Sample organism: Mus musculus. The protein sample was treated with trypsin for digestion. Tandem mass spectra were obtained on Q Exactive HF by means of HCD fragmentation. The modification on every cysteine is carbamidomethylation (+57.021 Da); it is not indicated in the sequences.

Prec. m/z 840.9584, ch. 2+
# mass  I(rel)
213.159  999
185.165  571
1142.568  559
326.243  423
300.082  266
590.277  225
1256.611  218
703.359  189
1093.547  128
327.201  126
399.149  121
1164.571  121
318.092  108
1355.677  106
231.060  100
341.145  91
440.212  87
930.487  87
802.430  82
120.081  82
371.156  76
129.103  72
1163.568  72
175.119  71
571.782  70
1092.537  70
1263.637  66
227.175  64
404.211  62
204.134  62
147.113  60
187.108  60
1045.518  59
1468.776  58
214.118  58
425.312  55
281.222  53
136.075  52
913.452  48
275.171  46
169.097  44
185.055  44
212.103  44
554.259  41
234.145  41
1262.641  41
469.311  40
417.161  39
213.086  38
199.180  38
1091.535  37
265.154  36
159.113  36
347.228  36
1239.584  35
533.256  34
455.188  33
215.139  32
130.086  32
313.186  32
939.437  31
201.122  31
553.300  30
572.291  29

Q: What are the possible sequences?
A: {"VIIVNPDQVLGEEAGK": "confident, 99%"}

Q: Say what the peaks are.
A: 147.113: y1, 204.134: y2, 275.171: y3, 404.211: y4, 533.256: y5, 590.277: y6, 703.359: y7, 802.430: y8, 930.487: y9, 1045.518: y10, 1142.568: y11, 571.782: y11++, 1256.611: y12, 1355.677: y13, 213.159: b2, 326.243: b3, 425.312: b4, 129.103: y1-H2O, 130.086: y1-NH3, 187.108: y2-NH3, 913.452: y9-NH3, 1239.584: y12-NH3, 185.165: a2, 199.180: internal II-CO, 212.103: internal NP, 213.086: internal PD, 214.118: internal VN, 227.175: internal II, 327.201: internal IVN, 341.145: internal PDQ, 440.212: internal PDQV, 455.188: internal NPDQ, 553.300: internal PDQVL

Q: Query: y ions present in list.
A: y1, y2, y3, y4, y5, y6, y7, y8, y9, y10, y11, y12 and y13.